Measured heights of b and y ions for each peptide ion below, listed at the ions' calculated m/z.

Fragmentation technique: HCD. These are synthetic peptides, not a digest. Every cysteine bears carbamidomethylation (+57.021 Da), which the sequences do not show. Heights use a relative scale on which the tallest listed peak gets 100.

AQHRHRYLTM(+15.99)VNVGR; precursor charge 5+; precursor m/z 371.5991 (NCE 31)
175.119 70 y(1)
200.103 2 b(2)
232.140 100 y(2)
247.135 6 b(4)++
262.813 5 b(6)+++
317.167 26 b(7)+++
331.209 67 y(3)
354.862 44 b(8)+++
388.544 67 b(9)+++
393.715 30 b(6)++
437.556 13 b(10)+++
445.252 27 y(4)
453.247 2 y(8)++
475.247 28 b(7)++
493.263 11 b(4)
531.789 37 b(8)++
582.313 34 b(9)++
655.830 16 b(10)++

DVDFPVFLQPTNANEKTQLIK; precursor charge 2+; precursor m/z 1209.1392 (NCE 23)
330.130 10 b(3)
477.198 9 b(4)
602.387 8 y(5)
673.319 15 b(6)
820.388 12 b(7)
872.983 16 y(15)++
933.472 28 b(8)
971.044 91 y(17)++
1044.578 100 y(18)++
1061.530 34 b(9)
1079.544 18 b(19)++
1102.092 20 y(19)++
1136.086 18 b(20)++
1151.626 24 y(20)++
1356.748 95 y(12)
1484.807 29 y(13)
1597.891 18 y(14)
1744.959 14 y(15)

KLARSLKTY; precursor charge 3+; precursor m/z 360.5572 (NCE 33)
182.081 67 y(1)
242.186 4 b(2)
283.129 40 y(2)
335.224 6 b(6)++
411.224 11 y(3)
419.743 11 y(7)++
476.285 26 y(8)++
556.357 38 b(5)
669.441 100 b(6)
838.478 4 y(7)

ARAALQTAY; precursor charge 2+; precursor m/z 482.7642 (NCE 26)
182.081 93 y(1)
242.156 4 b(5)++
253.118 29 y(2)
299.183 2 b(3)
306.185 15 b(6)++
354.166 8 y(3)
356.709 38 b(7)++
370.220 10 b(4)
392.227 6 b(8)++
483.304 25 b(5)
611.362 53 b(6)
712.410 72 b(7)
783.447 100 b(8)